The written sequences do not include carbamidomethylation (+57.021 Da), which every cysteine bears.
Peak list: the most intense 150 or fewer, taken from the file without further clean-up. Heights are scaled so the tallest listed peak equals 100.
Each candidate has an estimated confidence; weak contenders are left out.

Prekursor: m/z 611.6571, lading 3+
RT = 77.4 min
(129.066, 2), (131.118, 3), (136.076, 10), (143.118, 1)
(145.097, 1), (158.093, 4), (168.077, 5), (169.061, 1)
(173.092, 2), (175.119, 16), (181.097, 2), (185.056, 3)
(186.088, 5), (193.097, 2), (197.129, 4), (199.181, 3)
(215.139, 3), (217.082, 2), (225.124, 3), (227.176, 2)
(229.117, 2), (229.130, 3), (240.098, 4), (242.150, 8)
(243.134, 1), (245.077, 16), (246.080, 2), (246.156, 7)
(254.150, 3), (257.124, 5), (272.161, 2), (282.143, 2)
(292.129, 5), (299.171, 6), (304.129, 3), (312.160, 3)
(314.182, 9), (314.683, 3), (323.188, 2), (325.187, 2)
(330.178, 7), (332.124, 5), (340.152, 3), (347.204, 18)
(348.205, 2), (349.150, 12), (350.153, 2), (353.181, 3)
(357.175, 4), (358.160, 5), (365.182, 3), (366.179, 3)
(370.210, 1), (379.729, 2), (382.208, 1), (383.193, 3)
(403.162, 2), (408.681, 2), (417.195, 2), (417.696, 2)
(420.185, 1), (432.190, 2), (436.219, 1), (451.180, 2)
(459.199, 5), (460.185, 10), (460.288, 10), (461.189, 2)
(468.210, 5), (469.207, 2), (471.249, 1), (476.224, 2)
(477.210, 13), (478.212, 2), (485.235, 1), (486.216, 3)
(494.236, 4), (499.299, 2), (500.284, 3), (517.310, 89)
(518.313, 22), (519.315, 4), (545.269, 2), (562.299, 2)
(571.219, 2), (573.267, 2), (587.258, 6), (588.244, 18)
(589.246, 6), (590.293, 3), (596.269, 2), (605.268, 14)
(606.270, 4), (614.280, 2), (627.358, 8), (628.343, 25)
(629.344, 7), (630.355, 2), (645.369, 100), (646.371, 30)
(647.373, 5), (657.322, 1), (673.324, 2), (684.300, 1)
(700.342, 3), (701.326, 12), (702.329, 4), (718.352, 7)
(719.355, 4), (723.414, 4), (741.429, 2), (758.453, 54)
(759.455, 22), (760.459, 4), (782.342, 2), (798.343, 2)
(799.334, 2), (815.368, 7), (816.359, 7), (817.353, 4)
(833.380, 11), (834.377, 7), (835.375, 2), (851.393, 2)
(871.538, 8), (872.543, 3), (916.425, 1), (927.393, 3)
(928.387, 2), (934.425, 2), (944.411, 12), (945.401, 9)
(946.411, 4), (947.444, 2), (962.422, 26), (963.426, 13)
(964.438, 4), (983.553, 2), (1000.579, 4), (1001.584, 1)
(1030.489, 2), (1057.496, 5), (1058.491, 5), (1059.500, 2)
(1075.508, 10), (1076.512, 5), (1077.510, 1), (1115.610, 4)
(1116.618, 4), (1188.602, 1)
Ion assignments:
- y1, 175.119
- y2, 246.156
- y3, 347.204
- y4, 460.288
- y5, 517.310
- y6, 645.369
- y6(2+), 323.188
- y7, 758.453
- y7(2+), 379.729
- y8, 871.538
- y9, 1000.579
- y10, 1115.610
- b2, 186.088
- b3, 349.150
- b4, 477.210
- b5, 605.268
- b6, 718.352
- b7, 833.380
- b8, 962.422
- b9, 1075.508
- y2-NH3, 229.130
- y3-NH3, 330.178
- y5-H2O, 499.299
- y5-NH3, 500.284
- y6-H2O, 627.358
- y6-NH3, 628.343
- y6-H2O(2+), 314.182
- y7-NH3, 741.429
- y9-NH3, 983.553
- b2-H2O, 168.077
- b2-NH3, 169.061
- b3-NH3, 332.124
- b4-H2O, 459.199
- b4-NH3, 460.185
- b5-H2O, 587.258
- b5-NH3, 588.244
- b6-H2O, 700.342
- b6-NH3, 701.326
- b7-H2O, 815.368
- b7-NH3, 816.359
- b8-H2O, 944.411
- b8-NH3, 945.401
- b9-H2O, 1057.496
- a2, 158.093
- a8, 934.425
- internal TA-CO, 145.097
- internal TA, 173.092
- internal LT-H2O, 197.129
- internal II-CO, 199.181
- internal LT, 215.139
- internal DE-CO, 217.082
- internal EI-H2O, 225.124
- internal II, 227.176
- internal LD, 229.117
- internal QL, 242.150
- internal EI, 243.134
- internal DE, 245.077
- internal GLT-H2O, 254.150
- internal QQ, 257.124
- internal GLT, 272.161
- internal YQ, 292.129
- internal IQG, 299.171
- internal LDE-H2O, 340.152
- internal QLD, 357.175
- internal LDE, 358.160
- internal QQL, 370.210
- internal YQQ, 420.185
- internal LDEI, 471.249
- internal QQLD, 485.235
- internal QLDE, 486.216
- imm(Y), 136.076
- internal DE iso1, 246.080
- y6-H2O(2+) iso1, 314.683
- y3 iso1, 348.205
- b3 iso1, 350.153
- b4-NH3 iso1, 461.189
- b4 iso1, 478.212
- y5 iso1, 518.313
- y5 iso2, 519.315
- b5-NH3 iso1, 589.246
- b5 iso1, 606.270
- y6-NH3 iso1, 629.344
- y6 iso1, 646.371
- y6 iso2, 647.373
- b6-NH3 iso1, 702.329
- b6 iso1, 719.355
- y7 iso1, 759.455
- y7 iso2, 760.459
- b7 iso1, 834.377
- b7 iso2, 835.375
- y8 iso1, 872.543
- b8-NH3 iso1, 946.411
- b8 iso1, 963.426
- b8 iso2, 964.438
- y9 iso1, 1001.584
- b9-H2O iso1, 1058.491
- b9-H2O iso2, 1059.500
- b9 iso1, 1076.512
- b9 iso2, 1077.510
- y10 iso1, 1116.618
Likeliest peptide: QGYQQLDEIIQGLTAR (confidence 0.99)
Formula: C79H129N23O27 | Theoretical neutral mass: 1831.9428 Da | Matched intensity: 88% | Observed mass: 1831.949 Da | Order not fixed by the main ion series: Q1-G2

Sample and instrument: Peptides were generated by digestion with trypsin. How were the ions fragmented? By HCD.